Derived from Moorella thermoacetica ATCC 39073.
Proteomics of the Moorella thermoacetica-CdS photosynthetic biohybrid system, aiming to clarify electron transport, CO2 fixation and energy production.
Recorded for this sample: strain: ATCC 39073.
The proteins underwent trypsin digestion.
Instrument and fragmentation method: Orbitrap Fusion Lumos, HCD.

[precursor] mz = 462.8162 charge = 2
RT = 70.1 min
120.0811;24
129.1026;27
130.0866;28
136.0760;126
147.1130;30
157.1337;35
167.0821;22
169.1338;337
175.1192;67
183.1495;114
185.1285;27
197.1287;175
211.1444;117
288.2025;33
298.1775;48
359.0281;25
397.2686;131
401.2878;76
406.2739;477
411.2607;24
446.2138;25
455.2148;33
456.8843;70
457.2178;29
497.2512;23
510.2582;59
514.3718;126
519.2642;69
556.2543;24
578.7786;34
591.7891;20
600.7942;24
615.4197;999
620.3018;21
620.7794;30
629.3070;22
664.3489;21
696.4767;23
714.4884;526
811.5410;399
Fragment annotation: 175.1192: y1 +R | 288.2025: y2 +L | 401.2878: y3 +L | 514.3718: y4 +I | 615.4197: y5 +T | 714.4884: y6 +V | 811.5410: y7 +P | 406.2739: y7^2 | 211.1444: b2 +IP | 411.2607: b4 +VT | 696.4767: y6-H2O | 397.2686: y7-H2O^2 | 183.1495: a2 | 169.1338: int. PV-CO | 197.1287: int. PV | 298.1775: int. PVT
Peptide candidates:
1) IPVTILLR (confidence 99%)
Modified residues: none; Formula: C44H81N11O10; Precursor mass error: +1.1 ppm; Explained intensity: 81%; Bond coverage: 7 of 7; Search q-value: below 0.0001; Measured neutral mass: 923.618 Da; Order not shown by the fragments: none